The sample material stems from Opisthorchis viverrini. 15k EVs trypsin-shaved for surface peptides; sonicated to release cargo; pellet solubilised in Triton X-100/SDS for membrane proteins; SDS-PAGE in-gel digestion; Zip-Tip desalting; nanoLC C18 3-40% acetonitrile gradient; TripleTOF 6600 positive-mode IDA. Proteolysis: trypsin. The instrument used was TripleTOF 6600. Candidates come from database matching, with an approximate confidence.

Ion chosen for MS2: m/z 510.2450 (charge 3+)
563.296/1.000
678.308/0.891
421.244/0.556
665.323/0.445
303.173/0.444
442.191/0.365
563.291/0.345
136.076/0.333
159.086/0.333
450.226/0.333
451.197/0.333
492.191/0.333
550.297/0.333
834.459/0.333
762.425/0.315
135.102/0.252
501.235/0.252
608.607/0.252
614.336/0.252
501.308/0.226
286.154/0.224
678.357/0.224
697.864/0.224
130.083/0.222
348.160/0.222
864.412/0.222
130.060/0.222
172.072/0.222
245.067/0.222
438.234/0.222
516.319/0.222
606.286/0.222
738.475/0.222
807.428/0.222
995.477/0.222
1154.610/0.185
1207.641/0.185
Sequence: HGIIEDWDLM[+15.9949]QR (90%)
Modified residues: oxidation on M10
Formula: C66H101N19O21S
Theoretical neutral mass: 1527.7140 Da
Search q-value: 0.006
Precursor neutral mass: 1527.713 Da
Residues the ladder does not order: H1-E5, W7-D8, L9-M10, Q11-R12
Matched peaks:
- 303.173: y2
- 550.297: b5
- 563.296: y4
- 665.323: b6